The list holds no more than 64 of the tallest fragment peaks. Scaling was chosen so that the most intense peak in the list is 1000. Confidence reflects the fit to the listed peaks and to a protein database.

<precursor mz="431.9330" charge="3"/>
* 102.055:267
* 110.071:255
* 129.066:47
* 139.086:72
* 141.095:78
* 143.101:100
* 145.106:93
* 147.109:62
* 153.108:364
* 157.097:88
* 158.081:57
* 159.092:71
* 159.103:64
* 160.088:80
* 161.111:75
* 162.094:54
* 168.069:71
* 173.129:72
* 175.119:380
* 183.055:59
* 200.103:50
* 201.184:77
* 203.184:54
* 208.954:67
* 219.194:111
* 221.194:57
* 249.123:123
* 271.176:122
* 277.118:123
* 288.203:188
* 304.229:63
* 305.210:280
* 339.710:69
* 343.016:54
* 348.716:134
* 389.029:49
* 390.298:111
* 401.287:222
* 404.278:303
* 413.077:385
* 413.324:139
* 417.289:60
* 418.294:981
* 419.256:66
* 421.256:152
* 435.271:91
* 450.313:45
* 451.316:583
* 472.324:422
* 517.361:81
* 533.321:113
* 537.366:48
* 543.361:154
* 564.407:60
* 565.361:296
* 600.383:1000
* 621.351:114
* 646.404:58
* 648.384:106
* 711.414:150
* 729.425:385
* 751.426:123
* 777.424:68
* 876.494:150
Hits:
1. [iTRAQ8plex]-IFEGAALLR: secure, 99%
Modifications: an iTRAQ 8-plex tag on the N-terminus
Monoisotopic mass: 1292.7759 Da
Cleavages seen: 8 of 8
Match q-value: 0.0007
Source protein: Small ribosomal subunit protein uS4 N-terminal domain-containing protein (PTTT1_LOCUS29513, A0A8J9X856)
Location: 62-70
Taxon: Phaeodactylum tricornutum
Precursor neutral mass: 1292.777 Da
Assigned peaks:
- 102.055: Imm-E
- 129.066: int(GA)
- 175.119: y1
- 200.103: int(GAA)
- 249.123: int(FE-CO)
- 271.176: y2-NH3
- 277.118: int(FE)
- 288.203: y2
- 305.210: cleaved tag
- 390.298: a1
- 401.287: y3
- 418.294: b1
- 472.324: y4
- 537.366: a2
- 543.361: y5
- 565.361: b2
- 600.383: y6
- 711.414: y7-H2O
- 729.425: y7
- 751.426: b4
- 876.494: y8

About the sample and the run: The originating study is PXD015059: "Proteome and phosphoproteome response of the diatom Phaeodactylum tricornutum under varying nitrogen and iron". Sample from Phaeodactylum tricornutum. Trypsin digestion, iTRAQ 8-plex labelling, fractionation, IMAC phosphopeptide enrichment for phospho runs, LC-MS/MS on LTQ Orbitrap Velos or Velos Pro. Recorded for this sample: material: cells. The proteins were cleaved with trypsin. Instrument = LTQ Orbitrap Velos.